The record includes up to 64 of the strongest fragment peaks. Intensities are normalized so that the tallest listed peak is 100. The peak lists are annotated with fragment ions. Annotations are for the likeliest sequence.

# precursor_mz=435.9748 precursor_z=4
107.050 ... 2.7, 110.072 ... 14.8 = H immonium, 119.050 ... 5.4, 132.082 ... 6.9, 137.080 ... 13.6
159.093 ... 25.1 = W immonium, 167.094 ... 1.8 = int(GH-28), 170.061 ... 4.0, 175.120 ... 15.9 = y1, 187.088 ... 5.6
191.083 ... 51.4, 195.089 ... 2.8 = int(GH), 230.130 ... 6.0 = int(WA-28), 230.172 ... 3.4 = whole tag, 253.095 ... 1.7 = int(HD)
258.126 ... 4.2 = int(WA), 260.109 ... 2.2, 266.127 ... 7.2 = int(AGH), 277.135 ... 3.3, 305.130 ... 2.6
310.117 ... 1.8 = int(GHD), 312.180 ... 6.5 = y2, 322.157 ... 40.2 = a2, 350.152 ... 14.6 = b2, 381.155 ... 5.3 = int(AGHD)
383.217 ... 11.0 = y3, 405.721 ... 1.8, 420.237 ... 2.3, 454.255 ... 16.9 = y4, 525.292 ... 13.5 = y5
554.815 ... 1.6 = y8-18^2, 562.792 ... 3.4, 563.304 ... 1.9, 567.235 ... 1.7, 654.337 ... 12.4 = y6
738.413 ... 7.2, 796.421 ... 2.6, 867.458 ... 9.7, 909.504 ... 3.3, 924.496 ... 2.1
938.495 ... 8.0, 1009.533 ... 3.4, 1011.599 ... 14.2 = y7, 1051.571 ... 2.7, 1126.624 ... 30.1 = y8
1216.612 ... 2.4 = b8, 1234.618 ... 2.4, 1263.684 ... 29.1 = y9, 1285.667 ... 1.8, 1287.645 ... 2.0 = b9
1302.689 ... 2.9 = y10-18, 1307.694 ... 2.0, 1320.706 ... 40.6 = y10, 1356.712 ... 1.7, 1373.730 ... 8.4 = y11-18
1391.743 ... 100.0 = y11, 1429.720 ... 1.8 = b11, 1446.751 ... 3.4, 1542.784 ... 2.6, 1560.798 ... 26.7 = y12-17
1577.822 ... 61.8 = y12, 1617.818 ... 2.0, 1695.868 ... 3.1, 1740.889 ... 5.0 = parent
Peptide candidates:
#1 YWAGHDK(tmt)EAAAHR (prob. 99%)
Mods: a TMT 6/10/11-plex tag on K7 | Calculated mass: 1739.8695 Da | Precursor mass error: +0.3 ppm | Bond coverage: 12 of 12 | Taxon: Mus musculus | Measured neutral mass: 1739.870 Da

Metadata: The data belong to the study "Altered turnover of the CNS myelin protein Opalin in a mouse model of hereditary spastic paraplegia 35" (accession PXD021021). Biological source: Mus musculus. Conditions of this sample: material: brain myelin; mixed conditions: wild type and FA2H knockout at 6, 13 and 17 months. The protein sample was treated with trypsin for digestion. MS used: LTQ Orbitrap Velos. These are deconvoluted peaks, so an ion of higher charge, the precursor included, can appear at its 1+ m/z.